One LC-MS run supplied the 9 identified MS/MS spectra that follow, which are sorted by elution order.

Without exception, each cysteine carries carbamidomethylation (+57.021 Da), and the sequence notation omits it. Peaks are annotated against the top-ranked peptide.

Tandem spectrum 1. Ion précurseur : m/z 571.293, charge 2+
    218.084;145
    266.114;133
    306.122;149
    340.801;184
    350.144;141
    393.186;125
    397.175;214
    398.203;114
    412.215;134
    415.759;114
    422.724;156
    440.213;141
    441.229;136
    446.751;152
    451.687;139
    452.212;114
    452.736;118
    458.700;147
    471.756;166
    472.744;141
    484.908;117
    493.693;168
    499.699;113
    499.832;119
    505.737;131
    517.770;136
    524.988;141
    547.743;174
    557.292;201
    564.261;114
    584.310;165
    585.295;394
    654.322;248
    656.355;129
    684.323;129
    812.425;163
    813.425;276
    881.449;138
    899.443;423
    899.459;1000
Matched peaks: 585.295 [y(5)] | 812.425 [y(7)] | 899.459 [y(8)] | 557.292 [b(5)] | 398.203 [b(7)++] | 881.449 [y(8)-H2O] | 441.229 [y(8)-H2O++] | 440.213 [b(4)-H2O]
Rank 1: LESQVHTEAK
Probability correct: 90%
From protein: Pescadillo homolog (PES1, E1BM72)
Protein positions: 250-259
Measured neutral mass: 1140.571 Da

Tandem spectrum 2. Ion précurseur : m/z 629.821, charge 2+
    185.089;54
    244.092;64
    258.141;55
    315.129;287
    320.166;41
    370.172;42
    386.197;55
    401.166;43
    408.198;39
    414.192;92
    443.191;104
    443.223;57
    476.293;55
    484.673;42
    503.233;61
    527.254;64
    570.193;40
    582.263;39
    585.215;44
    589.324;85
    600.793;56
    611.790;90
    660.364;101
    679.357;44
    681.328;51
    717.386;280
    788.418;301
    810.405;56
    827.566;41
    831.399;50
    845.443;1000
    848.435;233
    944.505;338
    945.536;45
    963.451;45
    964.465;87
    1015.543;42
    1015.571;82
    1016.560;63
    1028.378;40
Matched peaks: 589.324 [y(7)] | 660.364 [y(8)] | 717.386 [y(9)] | 788.418 [y(10)] | 845.443 [y(11)] | 944.505 [y(12)] | 1015.543 [y(13)] | 244.092 [b(3)] | 315.129 [b(4)] | 414.192 [b(5)] | 386.197 [y(10)-NH3++] | 258.141 [int. GVT]
Rank 1: DGAAVGAGAGGGVTAK
Probability correct: 90%
From protein: Desmoglein 2 (DSG2, A0AAA9RYG1)
Protein positions: 827-842
Measured neutral mass: 1257.627 Da

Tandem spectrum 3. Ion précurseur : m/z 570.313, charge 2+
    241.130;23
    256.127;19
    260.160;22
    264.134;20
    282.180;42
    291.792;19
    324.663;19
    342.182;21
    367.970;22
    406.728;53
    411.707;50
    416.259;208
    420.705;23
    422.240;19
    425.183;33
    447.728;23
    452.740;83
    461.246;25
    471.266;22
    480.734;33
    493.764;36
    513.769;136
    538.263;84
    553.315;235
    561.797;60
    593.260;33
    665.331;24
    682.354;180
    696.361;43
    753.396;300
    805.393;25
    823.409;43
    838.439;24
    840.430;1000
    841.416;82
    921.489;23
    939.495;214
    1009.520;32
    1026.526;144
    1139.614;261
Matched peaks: 753.396 [y(6)] | 840.430 [y(7)] | 939.495 [y(8)] | 1026.526 [y(9)] | 513.769 [y(9)++] | 921.489 [y(8)-H2O] | 461.246 [y(8)-H2O++] | 282.180 [b(3)-H2O] | 561.797 [prec-NH3++] | 1139.614 [prec]
Rank 1: ISVSRSTSFR
Probability correct: 90%
Measured neutral mass: 1138.611 Da

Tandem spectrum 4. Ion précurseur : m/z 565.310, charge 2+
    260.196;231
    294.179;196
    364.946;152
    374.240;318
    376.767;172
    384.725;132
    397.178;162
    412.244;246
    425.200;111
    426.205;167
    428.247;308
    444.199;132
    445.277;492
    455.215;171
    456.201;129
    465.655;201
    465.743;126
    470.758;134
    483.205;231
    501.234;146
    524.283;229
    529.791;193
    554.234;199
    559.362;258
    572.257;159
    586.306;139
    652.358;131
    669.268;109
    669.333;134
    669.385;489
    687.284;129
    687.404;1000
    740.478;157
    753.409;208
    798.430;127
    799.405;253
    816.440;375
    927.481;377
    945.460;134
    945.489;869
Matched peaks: 260.196 [y(2)] | 374.240 [y(3)] | 445.277 [y(4)] | 687.404 [y(6)] | 816.440 [y(7)] | 945.489 [y(8)] | 529.791 [y(9)++] | 572.257 [b(5)] | 428.247 [y(4)-NH3] | 798.430 [y(7)-H2O] | 927.481 [y(8)-H2O] | 425.200 [b(4)-H2O]
Rank 1: ALEEELANLK
Probability correct: 99%
From protein: Structural maintenance of chromosomes protein (SMC2, F1MY41)
Protein positions: 697-706
Measured neutral mass: 1128.605 Da

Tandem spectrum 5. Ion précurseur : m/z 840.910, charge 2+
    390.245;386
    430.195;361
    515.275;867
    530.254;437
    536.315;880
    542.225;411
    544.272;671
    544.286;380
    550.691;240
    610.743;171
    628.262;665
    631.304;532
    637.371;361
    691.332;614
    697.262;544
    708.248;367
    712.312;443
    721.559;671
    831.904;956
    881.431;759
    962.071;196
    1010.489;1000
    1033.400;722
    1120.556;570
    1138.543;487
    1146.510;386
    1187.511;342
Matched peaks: 536.315 [y(4)] | 637.371 [y(5)] | 881.431 [y(7)] | 1010.489 [y(8)] | 1138.543 [y(9)] | 430.195 [b(5)] | 831.904 [prec-H2O++]
Rank 1: GGVSELQEDETFTLR
Probability correct: 90%
From protein: LLGL scribble cell polarity complex component 2 (LLGL2, A0AAA9SWS7)
Protein positions: 193-207
Measured neutral mass: 1679.805 Da

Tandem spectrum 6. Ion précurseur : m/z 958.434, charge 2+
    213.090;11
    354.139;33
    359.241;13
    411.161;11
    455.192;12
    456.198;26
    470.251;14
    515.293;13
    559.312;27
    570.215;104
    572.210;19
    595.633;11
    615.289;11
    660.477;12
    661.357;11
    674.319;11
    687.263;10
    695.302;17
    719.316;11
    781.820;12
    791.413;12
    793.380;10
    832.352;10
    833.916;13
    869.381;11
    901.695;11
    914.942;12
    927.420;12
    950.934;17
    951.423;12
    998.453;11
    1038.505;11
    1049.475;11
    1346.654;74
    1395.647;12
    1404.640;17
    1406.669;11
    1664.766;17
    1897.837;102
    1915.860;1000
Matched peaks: 359.241 [y(3)] | 559.312 [y(5)] | 791.413 [y(7)] | 1049.475 [y(9)] | 1346.654 [y(12)] | 354.139 [b(3)] | 455.192 [b(4)] | 570.215 [b(5)] | 1915.860 [prec]
Rank 1: DHTTDPSLEEMTEAALR
Probability correct: 90%
Measured neutral mass: 1914.853 Da

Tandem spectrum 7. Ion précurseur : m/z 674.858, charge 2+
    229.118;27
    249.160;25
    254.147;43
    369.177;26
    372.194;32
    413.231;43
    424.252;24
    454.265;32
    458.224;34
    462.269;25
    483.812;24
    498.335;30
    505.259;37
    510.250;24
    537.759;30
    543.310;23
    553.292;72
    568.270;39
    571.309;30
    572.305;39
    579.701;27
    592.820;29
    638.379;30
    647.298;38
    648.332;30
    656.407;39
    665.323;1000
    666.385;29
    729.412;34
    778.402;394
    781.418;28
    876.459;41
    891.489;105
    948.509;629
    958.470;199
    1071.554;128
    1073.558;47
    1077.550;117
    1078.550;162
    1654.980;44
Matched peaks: 568.270 [y(4)] | 665.323 [y(5)] | 778.402 [y(6)] | 891.489 [y(7)] | 948.509 [y(8)] | 1077.550 [y(9)] | 458.224 [b(5)] | 571.309 [b(6)] | 254.147 [b(3)-H2O] | 553.292 [b(6)-H2O] | 666.385 [b(7)-H2O] | 543.310 [a(6)]
Rank 1: ASLEGLLPYTER
Probability correct: 99%
From protein: Transducin beta-like protein 3 (TBL3, Q2KJJ5)
Protein positions: 755-766
Measured neutral mass: 1347.701 Da

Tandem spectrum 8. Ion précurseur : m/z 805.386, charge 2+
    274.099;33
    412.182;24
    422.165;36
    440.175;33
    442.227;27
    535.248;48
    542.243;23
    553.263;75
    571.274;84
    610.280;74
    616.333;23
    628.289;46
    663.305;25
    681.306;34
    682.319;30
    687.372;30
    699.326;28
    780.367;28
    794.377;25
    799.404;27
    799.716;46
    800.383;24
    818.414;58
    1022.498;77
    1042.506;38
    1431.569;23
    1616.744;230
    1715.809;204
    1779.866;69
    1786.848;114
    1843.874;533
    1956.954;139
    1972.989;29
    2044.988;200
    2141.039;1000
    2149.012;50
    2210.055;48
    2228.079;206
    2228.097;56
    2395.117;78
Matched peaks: 571.274 [y(4)] | 699.326 [y(5)] | 800.383 [y(6)] | 1042.506 [y(8)] | 553.263 [y(4)-H2O] | 682.319 [y(5)-NH3]
Rank 1: LGHMENKTQHQMR
Probability correct: 90%
From protein: Ankyrin repeat domain 6 (ANKRD6, A0A3Q1NDR9)
Protein positions: 472-484
Measured neutral mass: 1608.757 Da

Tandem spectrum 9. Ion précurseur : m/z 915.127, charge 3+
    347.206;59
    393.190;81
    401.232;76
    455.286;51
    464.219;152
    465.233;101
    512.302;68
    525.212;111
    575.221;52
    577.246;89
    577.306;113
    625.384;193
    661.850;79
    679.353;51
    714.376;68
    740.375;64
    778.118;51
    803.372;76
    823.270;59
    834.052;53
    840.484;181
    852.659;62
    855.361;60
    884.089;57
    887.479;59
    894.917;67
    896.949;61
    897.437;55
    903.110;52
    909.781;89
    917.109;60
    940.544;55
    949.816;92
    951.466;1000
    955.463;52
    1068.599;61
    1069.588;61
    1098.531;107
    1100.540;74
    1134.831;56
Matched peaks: 393.190 [y(3)] | 464.219 [y(4)] | 577.306 [y(5)] | 740.375 [y(6)] | 951.466 [y(8)] | 1098.531 [y(9)] | 512.302 [b(5)] | 625.384 [b(6)] | 840.484 [b(8)] | 1068.599 [b(10)]
Rank 1: LIAVDISQVETTSSSNFPNYIAAM(+15.99)R
Probability correct: 90%
From protein: sn-1-specific diacylglycerol lipase ABHD11 (ABHD11, Q3SZ73)
Protein positions: 149-173
Measured neutral mass: 2742.359 Da

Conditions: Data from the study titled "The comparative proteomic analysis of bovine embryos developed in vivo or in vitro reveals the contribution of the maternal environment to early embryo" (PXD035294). Taxon: Bos taurus. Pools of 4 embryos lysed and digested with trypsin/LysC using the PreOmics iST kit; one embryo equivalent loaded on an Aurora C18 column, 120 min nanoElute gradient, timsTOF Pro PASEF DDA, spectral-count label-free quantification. The digestion used trypsin. Measurements were performed with timsTOF as the instrument.